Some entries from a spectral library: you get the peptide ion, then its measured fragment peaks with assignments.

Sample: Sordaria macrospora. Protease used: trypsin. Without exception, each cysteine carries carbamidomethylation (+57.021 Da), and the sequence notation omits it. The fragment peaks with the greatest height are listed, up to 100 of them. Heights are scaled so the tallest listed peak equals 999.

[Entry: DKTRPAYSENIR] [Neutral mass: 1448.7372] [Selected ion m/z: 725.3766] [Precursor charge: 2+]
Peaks
102.054(46) [immonium E]
110.071(39)
112.087(37) [immonium R-NH3]
126.455(108)
129.102(268)
130.086(34)
147.113(40)
158.092(31) [y1-NH3]
175.119(282) [y1]
201.087(40)
216.135(38) [a2]
226.119(40) [b2-H2O]
299.064(46)
359.029(32)
385.221(37) [y3-NH3]
402.247(186) [y3]
484.253(48) [b4-NH3]
501.280(312) [b4]
520.747(41)
603.809(40) [y10²⁺]
618.319(40) [y5]
659.353(53) [y11-NH3²⁺]
667.861(999) [y11²⁺]
716.380(108) [parent-H2O²⁺]
716.861(538) [parent-NH3²⁺]
949.474(796) [y8]
1048.511(167) [b9]
1162.545(143) [b10]
1189.604(46) [y10-NH3]
1247.624(127)
1275.637(110) [b11]
Estimated confidence: secure